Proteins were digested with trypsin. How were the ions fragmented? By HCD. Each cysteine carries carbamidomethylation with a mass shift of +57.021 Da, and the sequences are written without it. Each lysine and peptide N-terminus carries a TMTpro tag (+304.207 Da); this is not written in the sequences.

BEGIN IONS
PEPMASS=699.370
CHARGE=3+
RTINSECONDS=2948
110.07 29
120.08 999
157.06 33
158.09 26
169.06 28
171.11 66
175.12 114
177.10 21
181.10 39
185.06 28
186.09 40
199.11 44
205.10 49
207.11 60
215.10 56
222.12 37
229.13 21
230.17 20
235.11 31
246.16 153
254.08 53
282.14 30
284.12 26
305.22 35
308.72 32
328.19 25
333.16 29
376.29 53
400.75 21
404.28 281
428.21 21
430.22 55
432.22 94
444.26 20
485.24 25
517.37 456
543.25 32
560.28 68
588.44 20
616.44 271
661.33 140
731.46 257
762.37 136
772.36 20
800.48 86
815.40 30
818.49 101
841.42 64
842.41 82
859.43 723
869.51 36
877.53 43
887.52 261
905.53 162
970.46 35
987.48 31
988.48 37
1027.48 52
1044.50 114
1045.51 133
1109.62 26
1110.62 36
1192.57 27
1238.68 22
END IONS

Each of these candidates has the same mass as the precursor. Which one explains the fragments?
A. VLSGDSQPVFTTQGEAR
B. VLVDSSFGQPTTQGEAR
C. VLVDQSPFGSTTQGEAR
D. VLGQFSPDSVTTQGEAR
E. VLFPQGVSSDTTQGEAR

Candidate B. How many b and y ions does each candidate match? 8 for A, 17 for B, 10 for C, 8 for D and 8 for E.

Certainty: secure
Annotation: 175.12 (y1), 246.16 (y2), 432.22 (y4), 560.28 (y5), 661.33 (y6), 762.37 (y7), 859.43 (y8), 430.22 (y8++), 987.48 (y9), 1044.50 (y10), 404.28 (b1), 517.37 (b2), 616.44 (b3), 731.46 (b4), 818.49 (b5), 905.53 (b6), 1109.62 (b8), 158.09 (y1-NH3), 229.13 (y2-NH3), 543.25 (y5-NH3), 841.42 (y8-H2O), 970.46 (y9-NH3), 485.24 (y9-H2O++), 1027.48 (y10-NH3), 800.48 (b5-H2O), 887.52 (b6-H2O), 376.29 (a1), 588.44 (a3), 877.53 (a6), 171.11 (PT-CO internal), 177.10 (FG-CO internal), 181.10 (PT-H2O internal), 186.09 (GQ internal), 199.11 (PT internal), 205.10 (FG internal), 207.11 (SF-CO internal), 215.10 (VD internal), 235.11 (SF internal), 328.19 (LVD internal), 333.16 (FGQ internal), 428.21 (QPTT internal), 120.08 (immonium F), 305.22 (tag ion), 988.48 (y9 isotope), 1045.51 (y10 isotope)